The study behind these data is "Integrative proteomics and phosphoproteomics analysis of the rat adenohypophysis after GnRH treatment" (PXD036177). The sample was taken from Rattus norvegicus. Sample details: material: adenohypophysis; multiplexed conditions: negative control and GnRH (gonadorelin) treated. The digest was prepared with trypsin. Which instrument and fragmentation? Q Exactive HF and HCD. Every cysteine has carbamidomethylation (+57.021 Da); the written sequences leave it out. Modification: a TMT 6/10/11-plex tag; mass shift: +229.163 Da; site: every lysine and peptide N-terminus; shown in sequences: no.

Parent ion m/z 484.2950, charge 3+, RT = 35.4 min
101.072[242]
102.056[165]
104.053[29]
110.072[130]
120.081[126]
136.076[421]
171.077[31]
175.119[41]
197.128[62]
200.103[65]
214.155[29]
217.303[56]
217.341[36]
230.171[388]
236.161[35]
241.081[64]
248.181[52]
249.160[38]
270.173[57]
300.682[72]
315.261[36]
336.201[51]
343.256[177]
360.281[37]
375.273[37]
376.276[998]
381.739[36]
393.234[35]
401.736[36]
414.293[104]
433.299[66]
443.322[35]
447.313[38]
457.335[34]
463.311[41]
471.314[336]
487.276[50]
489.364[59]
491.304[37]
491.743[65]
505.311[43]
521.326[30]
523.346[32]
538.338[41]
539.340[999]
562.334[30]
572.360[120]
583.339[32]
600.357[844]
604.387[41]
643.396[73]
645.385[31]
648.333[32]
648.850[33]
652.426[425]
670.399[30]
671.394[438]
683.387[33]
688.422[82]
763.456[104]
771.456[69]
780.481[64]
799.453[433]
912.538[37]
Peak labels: 539.340 -> y2, 376.276 -> y1, 600.357 -> b3, 671.394 -> b4, 799.453 -> b5, 652.426 -> y3, 136.076 -> imm Y, 230.171 -> intact tag, 471.314 -> b2, 101.072 -> imm Q, 343.256 -> b1, 102.056 -> imm E, 572.360 -> a3, 763.456 -> y4-NH3, 643.396 -> a4, 771.456 -> a5, 200.103 -> int(AQ), 780.481 -> y4, 270.173 -> y2^2, 912.538 -> b6, 315.261 -> a1, 443.322 -> a2, 521.326 -> y2-H2O
First choice: LQEAQLYK - 99%
Mods: only the fixed ones | Theoretical neutral mass: 1449.8597 Da | Precursor mass error: +2.4 ppm | Intensity explained: 77% | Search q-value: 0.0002 | Protein match: Tetratricopeptide repeat protein 9C (Ttc9c, Q6P5P3) | Precursor neutral mass: 1449.863 Da | Stretches of unproven order: none